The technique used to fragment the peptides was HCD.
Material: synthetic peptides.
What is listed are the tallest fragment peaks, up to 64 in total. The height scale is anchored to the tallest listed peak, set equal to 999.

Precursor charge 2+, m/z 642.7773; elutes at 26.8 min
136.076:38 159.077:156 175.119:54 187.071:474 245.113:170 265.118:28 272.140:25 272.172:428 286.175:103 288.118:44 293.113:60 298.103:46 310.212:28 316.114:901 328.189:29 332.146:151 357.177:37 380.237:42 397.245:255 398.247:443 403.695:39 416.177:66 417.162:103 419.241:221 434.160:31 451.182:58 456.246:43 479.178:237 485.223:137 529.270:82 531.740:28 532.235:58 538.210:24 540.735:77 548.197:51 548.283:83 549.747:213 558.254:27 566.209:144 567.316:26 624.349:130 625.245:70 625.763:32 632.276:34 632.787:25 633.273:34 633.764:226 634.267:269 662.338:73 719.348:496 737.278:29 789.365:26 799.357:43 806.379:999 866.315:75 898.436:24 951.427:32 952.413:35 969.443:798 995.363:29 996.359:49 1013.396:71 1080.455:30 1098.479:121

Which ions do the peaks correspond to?
136.08 is imm(Y) | 159.08 is a2 | 175.12 is y1 | 187.07 is b2 | 265.12 is int EY-28 | 272.17 is y2 | 288.12 is a3 | 293.11 is int EY | 298.10 is b3-18 | 316.11 is b3 | 403.70 is y7^2 | 419.24 is y3 | 451.18 is a4 | 479.18 is b4 | 485.22 is y8^2 | 540.74 is y9-18^2 | 548.20 is b5-18 | 548.28 is y4 | 549.75 is y9^2 | 566.21 is b5 | 634.27 is precursor-17^2 | 719.35 is y6 | 737.28 is b7 | 806.38 is y7 | 866.32 is b8 | 951.43 is y8-18 | 952.41 is y8-17 | 969.44 is y8 | 996.36 is b9-17 | 1098.48 is y9

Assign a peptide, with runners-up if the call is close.
DAEYSGNEFPR
Estimated confidence: almost certain, 99%
Could also be: none

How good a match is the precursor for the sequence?
Calculation gives m/z 642.7782, hence an error of -1.4 ppm.